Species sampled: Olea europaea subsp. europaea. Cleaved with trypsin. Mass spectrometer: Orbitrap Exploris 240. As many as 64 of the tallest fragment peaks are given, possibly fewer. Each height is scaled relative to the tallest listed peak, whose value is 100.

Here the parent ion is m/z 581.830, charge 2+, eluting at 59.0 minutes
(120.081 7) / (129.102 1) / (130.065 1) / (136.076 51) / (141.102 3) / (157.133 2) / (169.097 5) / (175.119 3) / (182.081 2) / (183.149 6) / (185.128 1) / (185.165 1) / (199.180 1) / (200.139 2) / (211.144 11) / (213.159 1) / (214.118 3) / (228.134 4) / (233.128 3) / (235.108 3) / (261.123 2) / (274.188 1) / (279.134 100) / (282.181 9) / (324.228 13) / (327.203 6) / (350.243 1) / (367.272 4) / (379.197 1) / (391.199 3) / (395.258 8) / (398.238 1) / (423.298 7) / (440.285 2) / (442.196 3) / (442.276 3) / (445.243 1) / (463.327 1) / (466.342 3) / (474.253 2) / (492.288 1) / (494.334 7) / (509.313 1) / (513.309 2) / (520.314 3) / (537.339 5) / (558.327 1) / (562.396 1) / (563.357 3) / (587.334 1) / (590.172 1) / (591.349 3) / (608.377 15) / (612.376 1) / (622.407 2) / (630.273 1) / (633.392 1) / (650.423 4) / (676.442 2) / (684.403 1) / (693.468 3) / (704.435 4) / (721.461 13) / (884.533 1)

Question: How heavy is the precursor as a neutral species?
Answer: Neutral mass = 2 × (m/z − 1.00728) = 1161.645 Da.

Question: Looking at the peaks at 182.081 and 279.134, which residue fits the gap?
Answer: The spacing of 97.053 matches proline (P), whose residue mass is 97.053.

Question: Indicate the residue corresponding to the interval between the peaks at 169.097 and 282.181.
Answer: Observed 113.084, residue mass 113.084, matched to leucine or isoleucine (L/I).

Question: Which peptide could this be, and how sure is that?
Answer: APLLVNIYPY
Posterior probability: 99%

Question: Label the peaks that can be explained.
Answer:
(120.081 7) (none) / (129.102 1) (none) / (130.065 1) (none) / (136.076 51) (imm Y) / (141.102 3) (a2) / (157.133 2) (none) / (169.097 5) (b2) / (175.119 3) (none) / (182.081 2) (y1) / (183.149 6) (int. PL-CO) / (185.128 1) (none) / (185.165 1) (int. LV-CO) / (199.180 1) (none) / (200.139 2) (int. NI-CO) / (211.144 11) (int. PL) / (213.159 1) (int. LV) / (214.118 3) (int. VN) / (228.134 4) (int. NI) / (233.128 3) (none) / (235.108 3) (none) / (261.123 2) (y2-H2O) / (274.188 1) (none) / (279.134 100) (y2) / (282.181 9) (b3) / (324.228 13) (int. PLL) / (327.203 6) (int. LVN) / (350.243 1) (none) / (367.272 4) (none) / (379.197 1) (none) / (391.199 3) (int. NIY) / (395.258 8) (none) / (398.238 1) (none) / (423.298 7) (int. PLLV) / (440.285 2) (int. LLVN) / (442.196 3) (y3) / (442.276 3) (none) / (445.243 1) (none) / (463.327 1) (none) / (466.342 3) (a5) / (474.253 2) (none) / (492.288 1) (none) / (494.334 7) (b5) / (509.313 1) (none) / (513.309 2) (none) / (520.314 3) (none) / (537.339 5) (int. PLLVN) / (558.327 1) (none) / (562.396 1) (none) / (563.357 3) (none) / (587.334 1) (none) / (590.172 1) (none) / (591.349 3) (b6-NH3) / (608.377 15) (b6) / (612.376 1) (none) / (622.407 2) (none) / (630.273 1) (none) / (633.392 1) (none) / (650.423 4) (int. PLLVNI) / (676.442 2) (none) / (684.403 1) (none) / (693.468 3) (a7) / (704.435 4) (b7-NH3) / (721.461 13) (b7) / (884.533 1) (none)

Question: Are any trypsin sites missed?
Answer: Zero.

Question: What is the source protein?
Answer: Glucan endo-1,3-beta-glucosidase, acidic-like (OLEA9_A106246, A0A8S0UQC7), residues 199 to 208; number of other genes with the same peptide: 2.